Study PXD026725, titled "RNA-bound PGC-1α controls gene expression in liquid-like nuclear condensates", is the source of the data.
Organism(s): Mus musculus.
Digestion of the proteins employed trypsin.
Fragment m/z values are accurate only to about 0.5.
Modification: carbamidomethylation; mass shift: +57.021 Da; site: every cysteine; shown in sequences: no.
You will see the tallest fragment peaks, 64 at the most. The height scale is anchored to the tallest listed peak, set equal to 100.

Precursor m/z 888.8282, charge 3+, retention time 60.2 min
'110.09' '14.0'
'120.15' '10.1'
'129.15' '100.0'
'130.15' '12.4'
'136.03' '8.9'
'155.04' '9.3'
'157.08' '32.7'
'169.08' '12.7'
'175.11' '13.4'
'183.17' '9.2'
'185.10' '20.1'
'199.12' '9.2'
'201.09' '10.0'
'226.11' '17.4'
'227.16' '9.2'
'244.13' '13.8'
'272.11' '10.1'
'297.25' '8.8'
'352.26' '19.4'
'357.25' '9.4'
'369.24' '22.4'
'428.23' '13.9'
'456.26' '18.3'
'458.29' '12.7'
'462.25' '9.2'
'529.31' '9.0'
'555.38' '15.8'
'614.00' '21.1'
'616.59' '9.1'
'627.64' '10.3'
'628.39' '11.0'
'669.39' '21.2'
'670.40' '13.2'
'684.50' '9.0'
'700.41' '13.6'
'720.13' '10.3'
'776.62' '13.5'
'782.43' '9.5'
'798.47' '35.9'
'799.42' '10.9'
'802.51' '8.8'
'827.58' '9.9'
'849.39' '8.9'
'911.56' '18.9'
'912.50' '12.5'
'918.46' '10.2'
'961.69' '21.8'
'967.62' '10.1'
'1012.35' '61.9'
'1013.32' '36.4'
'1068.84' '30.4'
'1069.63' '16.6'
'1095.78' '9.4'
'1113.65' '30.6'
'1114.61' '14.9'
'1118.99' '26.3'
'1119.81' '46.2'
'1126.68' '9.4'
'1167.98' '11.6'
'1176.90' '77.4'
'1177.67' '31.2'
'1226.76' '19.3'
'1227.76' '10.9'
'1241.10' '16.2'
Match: ALKDTLTSRPAQGVITTLENVSPPR [high]
Mods: none
Formula: C115H198N34O38
Calculated monoisotopic mass: 2663.4606 Da
Mass error: +0.8 ppm
Explained intensity: 48%
Bond coverage: 16 of 24
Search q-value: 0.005
Protein match: Fibronectin (Fn1, P11276)
Location: 1884-1908
Species: Mus musculus
Precursor neutral mass: 2663.463 Da
Termini: one end was not made by the enzyme
Stretches of unproven order: A1-L2, S8-V14
Peak labels: 1176.90: y_22++ | 1012.35: y_19++ | 798.47: y_7 | 1113.65: y_10 | 1068.84: y_20++ | 369.24: y_3 | 961.69: y_18++ | 669.39: y_6 | 614.00: y_11++ | 185.10: b_2 | 352.26: y_3-NH3 | 1226.76: y_11 | 911.56: y_8 | 456.26: y_4 | 555.38: y_5 | 1114.61: y_10 iso1 | 428.23: b_4 | 776.62: b_15++ | 175.11: y_1 | 912.50: y_8 iso1 | 799.42: y_7 iso1 | 1227.76: y_11 iso1 | 720.13: b_14++ | 272.11: y_2 | 1126.68: a_11 | 529.31: b_5 | 802.51: a_8